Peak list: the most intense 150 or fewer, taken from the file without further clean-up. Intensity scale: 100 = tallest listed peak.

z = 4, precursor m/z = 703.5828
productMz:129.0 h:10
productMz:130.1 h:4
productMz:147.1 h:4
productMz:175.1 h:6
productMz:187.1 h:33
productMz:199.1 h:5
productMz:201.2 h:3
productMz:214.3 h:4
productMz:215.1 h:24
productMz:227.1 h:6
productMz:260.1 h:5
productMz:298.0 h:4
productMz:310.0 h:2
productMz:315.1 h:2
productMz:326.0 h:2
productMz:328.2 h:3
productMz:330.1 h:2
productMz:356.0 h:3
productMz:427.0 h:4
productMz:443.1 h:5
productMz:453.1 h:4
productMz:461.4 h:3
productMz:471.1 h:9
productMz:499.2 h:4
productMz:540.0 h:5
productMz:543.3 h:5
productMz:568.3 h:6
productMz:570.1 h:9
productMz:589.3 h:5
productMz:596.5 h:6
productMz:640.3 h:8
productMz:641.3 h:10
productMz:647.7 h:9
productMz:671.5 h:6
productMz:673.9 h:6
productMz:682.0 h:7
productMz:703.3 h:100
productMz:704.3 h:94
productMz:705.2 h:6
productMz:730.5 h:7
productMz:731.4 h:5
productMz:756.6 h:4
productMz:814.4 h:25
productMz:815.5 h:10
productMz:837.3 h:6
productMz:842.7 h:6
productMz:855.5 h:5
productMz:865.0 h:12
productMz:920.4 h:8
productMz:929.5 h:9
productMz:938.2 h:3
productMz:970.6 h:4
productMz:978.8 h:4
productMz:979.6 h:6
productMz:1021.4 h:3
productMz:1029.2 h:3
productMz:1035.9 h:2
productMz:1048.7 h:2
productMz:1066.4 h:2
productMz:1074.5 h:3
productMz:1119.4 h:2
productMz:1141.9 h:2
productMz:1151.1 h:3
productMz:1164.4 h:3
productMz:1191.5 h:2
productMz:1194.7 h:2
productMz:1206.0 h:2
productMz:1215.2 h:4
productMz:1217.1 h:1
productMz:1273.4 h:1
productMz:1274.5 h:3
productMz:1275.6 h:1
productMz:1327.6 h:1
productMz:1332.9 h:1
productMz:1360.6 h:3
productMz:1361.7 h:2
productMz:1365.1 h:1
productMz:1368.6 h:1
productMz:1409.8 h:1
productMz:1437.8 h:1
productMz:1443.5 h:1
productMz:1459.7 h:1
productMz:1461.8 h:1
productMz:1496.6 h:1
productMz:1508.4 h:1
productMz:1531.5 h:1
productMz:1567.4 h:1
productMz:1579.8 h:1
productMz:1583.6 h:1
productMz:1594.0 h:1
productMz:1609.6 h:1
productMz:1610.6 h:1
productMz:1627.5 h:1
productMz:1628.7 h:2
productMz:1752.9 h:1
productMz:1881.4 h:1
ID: DVAPEEDVVETPAVSHDEHTHQEIK
Assignment confidence: 99%
PTMs: none
Molecular formula: C119H183N33O46
Theoretical neutral mass: 2810.2995 Da
Bond coverage: 14 of 24
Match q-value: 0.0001
Explained peaks: 129.0 (y1-H2O); 147.1 (y1); 187.1 (a2); 215.1 (b2); 260.1 (y2); 499.2 (y4-H2O); 543.3 (y14+++); 641.3 (b6 or b12++); 730.5 (y12++); 814.4 (y14++); 837.3 (b8-H2O); 842.7 (y22+++); 855.5 (b8); 865.0 (y15++); 929.5 (y16++); 978.8 (y17++); 1021.4 (y8); 1029.2 (b19++); 1119.4 (y9-NH3); 1206.0 (y21-H2O++); 1215.2 (y21++); 1273.4 (y10); 1332.9 (b24++); 1360.6 (y11); 1361.7 (y11 13C); 1459.7 (y12)

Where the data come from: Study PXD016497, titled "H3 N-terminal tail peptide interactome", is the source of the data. Species: Xenopus laevis. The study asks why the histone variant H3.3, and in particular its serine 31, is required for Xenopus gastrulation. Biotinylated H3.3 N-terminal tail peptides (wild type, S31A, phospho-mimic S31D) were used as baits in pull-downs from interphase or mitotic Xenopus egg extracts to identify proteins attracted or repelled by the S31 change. Sample conditions: material: egg extract; extract: biotinylated H3.3 N-terminal tail peptide pull-down, streptavidin beads. The protein sample was treated with trypsin for digestion. Tandem mass spectra were obtained on Orbitrap Fusion by means of HCD fragmentation. Low-resolution MS/MS; allow 0.5 m/z on fragment masses.